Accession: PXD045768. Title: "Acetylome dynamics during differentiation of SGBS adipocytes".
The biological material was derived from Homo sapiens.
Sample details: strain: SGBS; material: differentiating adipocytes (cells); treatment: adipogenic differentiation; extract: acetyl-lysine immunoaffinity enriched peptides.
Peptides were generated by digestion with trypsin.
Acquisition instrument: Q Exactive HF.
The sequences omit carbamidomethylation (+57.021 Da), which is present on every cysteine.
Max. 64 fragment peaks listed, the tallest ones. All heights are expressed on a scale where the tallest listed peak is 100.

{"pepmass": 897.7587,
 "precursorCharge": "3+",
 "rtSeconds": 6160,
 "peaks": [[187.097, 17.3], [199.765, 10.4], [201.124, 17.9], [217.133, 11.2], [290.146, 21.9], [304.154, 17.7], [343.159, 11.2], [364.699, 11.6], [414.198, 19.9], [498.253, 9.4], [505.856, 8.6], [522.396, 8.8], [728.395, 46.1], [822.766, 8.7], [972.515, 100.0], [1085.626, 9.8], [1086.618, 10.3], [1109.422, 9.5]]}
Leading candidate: DINAYNCEEPTEK[Acetyl]LPFPIIDDR, fairly confident
Mods: acetylation on K13
Formula: C118H179N29O41S
Error: +0.3 ppm
Intensity explained: 71%
Backbone bonds with an ion: 6 of 21
Organism: Homo sapiens
Residues the ladder does not order: D1-N3, Y5-E9, P10-L14, P15-F16, P17-D20, D21-R22
Ion assignments:
mz,ion
201.124,a2
290.146,y2
343.159,b3
364.699,y6++
414.198,b4
498.253,int(PTEK[Acetyl])
728.395,y6
972.515,y8
1109.422,b9